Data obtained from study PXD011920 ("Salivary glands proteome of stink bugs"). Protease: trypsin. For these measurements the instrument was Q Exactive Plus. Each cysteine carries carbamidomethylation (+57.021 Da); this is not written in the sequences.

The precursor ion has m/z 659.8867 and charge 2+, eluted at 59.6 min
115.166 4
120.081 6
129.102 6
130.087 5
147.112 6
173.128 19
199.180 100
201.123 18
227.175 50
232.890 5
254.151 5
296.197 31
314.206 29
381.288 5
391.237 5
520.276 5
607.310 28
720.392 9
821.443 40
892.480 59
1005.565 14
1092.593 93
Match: no confident match